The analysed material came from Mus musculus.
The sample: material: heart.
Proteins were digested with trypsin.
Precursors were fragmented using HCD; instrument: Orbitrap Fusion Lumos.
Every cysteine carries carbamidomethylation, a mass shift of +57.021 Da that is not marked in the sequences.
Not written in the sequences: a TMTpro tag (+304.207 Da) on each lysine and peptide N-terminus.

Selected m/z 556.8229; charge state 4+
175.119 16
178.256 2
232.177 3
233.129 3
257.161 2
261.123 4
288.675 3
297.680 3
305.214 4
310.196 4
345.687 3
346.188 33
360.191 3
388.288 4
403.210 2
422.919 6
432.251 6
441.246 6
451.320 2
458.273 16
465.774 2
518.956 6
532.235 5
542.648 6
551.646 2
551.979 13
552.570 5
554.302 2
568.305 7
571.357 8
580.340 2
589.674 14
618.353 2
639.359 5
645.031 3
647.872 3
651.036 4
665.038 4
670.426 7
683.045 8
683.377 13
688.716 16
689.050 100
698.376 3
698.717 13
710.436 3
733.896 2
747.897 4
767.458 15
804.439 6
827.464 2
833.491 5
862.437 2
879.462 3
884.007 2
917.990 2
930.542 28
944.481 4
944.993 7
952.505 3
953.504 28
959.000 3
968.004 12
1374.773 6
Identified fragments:
175.12  y1+
458.27  y4+
571.36  y5+
670.43  y6+
833.49  y7+
930.54  y8+
465.77  y8++
710.44  y10++
767.46  y11++
288.68  b2++
346.19  b3++
403.21  b4++
862.44  b5+
647.87  b6++
432.25  b6+++
518.96  b8+++
827.46  b9++
551.98  b9+++
884.01  b10++
589.67  b10+++
651.04  b12+++
257.16  y2-NH3+
441.25  y4-NH3+
639.36  b6-NH3++
1374.77  b7-NH3+
552.57  prec-NH3++++
233.13  PY-CO internal
261.12  PY internal
360.19  PYV internal
305.21  whole tag
Best match: RDDNGKPYVLPSVR - firm
Chemical formula: C86[13C]14H164N24[15N]4O28
Precursor error: +0.2 ppm
Bond coverage: 11 of 13
Species: Mus musculus
Precursor neutral mass: 2223.262 Da
Peptide ends: one end was not made by the enzyme